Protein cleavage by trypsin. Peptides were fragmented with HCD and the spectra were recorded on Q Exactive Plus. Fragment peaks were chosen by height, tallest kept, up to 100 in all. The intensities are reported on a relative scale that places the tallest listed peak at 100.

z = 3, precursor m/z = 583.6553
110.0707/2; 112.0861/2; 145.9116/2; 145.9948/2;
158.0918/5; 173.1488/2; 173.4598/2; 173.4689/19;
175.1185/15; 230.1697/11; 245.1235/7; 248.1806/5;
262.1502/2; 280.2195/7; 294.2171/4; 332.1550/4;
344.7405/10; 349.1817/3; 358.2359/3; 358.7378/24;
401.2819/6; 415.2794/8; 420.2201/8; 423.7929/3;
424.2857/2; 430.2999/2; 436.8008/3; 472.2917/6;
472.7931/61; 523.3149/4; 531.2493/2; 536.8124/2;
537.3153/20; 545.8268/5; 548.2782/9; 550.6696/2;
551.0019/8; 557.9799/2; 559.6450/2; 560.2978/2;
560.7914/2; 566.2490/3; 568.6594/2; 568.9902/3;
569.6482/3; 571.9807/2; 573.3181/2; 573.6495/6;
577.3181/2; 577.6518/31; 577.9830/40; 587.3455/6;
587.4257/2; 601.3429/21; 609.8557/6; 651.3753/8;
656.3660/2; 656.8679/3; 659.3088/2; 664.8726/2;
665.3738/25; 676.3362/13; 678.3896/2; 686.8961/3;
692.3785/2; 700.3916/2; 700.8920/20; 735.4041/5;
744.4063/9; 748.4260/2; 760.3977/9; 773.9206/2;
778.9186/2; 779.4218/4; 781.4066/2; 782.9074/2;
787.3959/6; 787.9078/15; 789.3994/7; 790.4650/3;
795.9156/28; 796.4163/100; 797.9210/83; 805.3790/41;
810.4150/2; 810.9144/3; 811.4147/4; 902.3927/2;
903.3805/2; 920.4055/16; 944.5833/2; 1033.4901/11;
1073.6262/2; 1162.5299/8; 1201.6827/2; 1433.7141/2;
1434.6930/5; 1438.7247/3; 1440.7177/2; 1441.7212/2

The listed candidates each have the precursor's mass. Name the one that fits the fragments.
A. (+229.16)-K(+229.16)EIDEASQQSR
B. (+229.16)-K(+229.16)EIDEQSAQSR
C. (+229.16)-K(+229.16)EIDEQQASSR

The peptide is (+229.16)-K(+229.16)EIDEQQASSR (C).

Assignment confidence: very strong, 99%
Interpreted peaks: y1 = 175.1185, y2 = 262.1502, y3 = 349.1817, y4 = 420.2201, y5 = 548.2782, y6 = 676.3362, y7 = 805.3790, y8 = 920.4055, y9 = 1033.4901, y10 = 1162.5299, b1 = 587.4257, b1++ = 294.2171, b2++ = 358.7378, b3++ = 415.2794, b4 = 944.5833, b4++ = 472.7931, b5 = 1073.6262, b5++ = 537.3153, b6 = 1201.6827, b6++ = 601.3429, b7++ = 665.3738, b8++ = 700.8920, b9++ = 744.4063, y1-NH3 = 158.0918, y2-NH3 = 245.1235, y3-NH3 = 332.1550, y5-NH3 = 531.2493, y6-NH3 = 659.3088, y8-H2O = 902.3927, y8-NH3 = 903.3805, b7-H2O++ = 656.3660, b8-NH3++ = 692.3785, b9-H2O++ = 735.4041, b10-H2O++ = 778.9186, prec-H2O+++ = 577.6518, prec-NH3+++ = 577.9830, imm. R-NH3 = 112.0861, whole tag = 230.1697, b7-H2O++ isotope = 656.8679, b10-H2O++ isotope = 779.4218